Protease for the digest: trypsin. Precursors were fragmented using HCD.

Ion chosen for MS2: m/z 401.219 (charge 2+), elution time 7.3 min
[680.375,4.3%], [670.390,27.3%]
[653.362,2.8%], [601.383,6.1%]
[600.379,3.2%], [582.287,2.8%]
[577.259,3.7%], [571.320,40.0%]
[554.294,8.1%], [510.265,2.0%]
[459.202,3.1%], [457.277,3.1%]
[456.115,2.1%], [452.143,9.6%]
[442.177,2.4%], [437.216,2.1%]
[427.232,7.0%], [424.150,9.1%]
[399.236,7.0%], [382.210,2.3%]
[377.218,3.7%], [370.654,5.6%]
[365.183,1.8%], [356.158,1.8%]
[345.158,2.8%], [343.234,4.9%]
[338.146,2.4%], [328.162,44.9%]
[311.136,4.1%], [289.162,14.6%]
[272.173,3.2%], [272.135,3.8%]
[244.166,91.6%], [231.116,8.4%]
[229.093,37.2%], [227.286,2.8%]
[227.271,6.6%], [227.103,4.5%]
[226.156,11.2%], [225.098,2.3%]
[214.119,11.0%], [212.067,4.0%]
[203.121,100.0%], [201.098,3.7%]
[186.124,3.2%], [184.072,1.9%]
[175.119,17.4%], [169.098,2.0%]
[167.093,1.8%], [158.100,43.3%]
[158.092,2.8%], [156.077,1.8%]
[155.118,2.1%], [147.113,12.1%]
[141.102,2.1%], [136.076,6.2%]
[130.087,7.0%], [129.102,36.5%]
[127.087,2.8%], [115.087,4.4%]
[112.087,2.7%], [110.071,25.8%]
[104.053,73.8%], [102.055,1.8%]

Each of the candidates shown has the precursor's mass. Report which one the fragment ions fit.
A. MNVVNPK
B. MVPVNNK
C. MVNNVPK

C. A count of matched b and y ions gives 5 for A, 5 for B and 9 for C.

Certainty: almost certain, 99%
Peaks accounted for:
203.121 → a2
244.166 → y2
104.053 → imm. M
328.162 → internal VNN
571.320 → y5
229.093 → internal NN
129.102 → y1-18
670.390 → y6
147.113 → y1
226.156 → y2-18
214.119 → internal VN
231.116 → b2
554.294 → y5-17
427.232 → internal VNNV
130.087 → y1-17
343.234 → y3
201.098 → internal NN-28
186.124 → internal VN-28
459.202 → b4
457.277 → y4
653.362 → y6-17
345.158 → b3
442.177 → b4-17